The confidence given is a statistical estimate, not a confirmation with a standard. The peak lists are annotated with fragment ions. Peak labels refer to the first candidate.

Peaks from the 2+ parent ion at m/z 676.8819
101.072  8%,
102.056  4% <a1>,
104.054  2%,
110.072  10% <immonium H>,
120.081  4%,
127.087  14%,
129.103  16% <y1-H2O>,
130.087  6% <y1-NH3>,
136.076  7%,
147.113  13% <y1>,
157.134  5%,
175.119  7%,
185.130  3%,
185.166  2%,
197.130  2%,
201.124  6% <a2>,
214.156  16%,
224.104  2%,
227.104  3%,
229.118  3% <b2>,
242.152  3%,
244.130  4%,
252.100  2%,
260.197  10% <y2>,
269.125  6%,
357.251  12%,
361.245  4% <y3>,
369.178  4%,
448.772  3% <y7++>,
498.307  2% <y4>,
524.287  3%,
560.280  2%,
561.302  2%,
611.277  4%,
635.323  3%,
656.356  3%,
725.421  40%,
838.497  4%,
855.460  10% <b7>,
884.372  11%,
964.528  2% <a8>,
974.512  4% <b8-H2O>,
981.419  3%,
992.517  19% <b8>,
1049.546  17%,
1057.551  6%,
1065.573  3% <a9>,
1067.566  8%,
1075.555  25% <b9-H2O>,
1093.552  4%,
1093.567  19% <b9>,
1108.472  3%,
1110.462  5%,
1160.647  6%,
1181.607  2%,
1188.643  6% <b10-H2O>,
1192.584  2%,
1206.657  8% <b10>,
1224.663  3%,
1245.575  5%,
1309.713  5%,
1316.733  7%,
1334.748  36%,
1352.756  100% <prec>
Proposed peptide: EVIDRLEHTLK [0.99]
Modified residues: none; Chemical formula: C59H101N17O19; Calculated mass: 1351.7460 Da; Precursor error: +2.4 ppm; Matched intensity: 49%; Species: Enterobacter cloacae; Precursor neutral mass: 1351.749 Da

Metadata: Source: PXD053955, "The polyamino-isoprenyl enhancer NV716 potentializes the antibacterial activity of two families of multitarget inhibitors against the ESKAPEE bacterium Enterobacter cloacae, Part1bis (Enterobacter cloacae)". The sample was sourced from Enterobacter cloacae. Sample details: strain: ATCC 23355; material: cell lysate; extract: streptavidin enrichment of click-labelled proteins. The digesting enzyme was trypsin. The experiment used Q Exactive Plus as its mass spectrometer. The software merged each recognised isotope cluster into one peak at charge 1.